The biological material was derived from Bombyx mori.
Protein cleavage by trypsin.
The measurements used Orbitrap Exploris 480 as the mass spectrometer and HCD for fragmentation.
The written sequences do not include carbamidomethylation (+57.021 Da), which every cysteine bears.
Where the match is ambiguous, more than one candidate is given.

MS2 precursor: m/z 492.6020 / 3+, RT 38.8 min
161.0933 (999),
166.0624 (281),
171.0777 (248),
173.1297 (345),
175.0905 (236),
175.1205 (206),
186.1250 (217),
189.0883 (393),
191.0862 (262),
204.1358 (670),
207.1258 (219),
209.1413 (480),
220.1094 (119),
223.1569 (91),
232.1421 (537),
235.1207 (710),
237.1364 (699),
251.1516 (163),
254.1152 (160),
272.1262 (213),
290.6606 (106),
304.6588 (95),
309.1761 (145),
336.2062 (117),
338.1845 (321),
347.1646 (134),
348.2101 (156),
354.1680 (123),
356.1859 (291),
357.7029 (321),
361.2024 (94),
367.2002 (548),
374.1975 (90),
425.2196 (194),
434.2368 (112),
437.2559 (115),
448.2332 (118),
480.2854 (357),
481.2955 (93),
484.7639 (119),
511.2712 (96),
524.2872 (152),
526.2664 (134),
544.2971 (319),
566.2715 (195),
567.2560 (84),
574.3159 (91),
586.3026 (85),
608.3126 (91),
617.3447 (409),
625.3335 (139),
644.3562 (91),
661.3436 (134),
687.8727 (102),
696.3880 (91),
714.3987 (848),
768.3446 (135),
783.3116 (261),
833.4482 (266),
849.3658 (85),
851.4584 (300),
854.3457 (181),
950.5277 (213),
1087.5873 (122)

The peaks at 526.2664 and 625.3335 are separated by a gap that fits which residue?
The match is valine (V): gap 99.0671, residue mass 99.0684.

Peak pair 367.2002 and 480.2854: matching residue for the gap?
They sit 113.0852 apart, and that matches leucine or isoleucine (L/I) (residue mass 113.0841).

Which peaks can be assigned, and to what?
y2: 204.14
y3: 367.20
y4: 480.29
y5: 617.34
y5(2+): 309.18
y6: 714.40
y6(2+): 357.70
y7: 851.46
y8: 950.53
y9: 1087.59
y9(2+): 544.30
y11(2+): 644.36
y12(2+): 687.87
b2: 189.09
b5: 526.27
b6: 625.33
y2-H2O: 186.13
b2-H2O: 171.08
b3-H2O: 272.13
a2: 161.09
HP-CO internal: 207.13
VH-CO internal: 209.14
HL-CO internal: 223.16
HP internal: 235.12
VH internal: 237.14
HL internal: 251.15
VHV internal: 336.21
TVH internal: 338.18
HVH internal: 374.20
STVH internal: 425.22
TVHV internal: 437.26
PHLY internal: 511.27

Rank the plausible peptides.
TSTVHVHPHLYGK - 0.99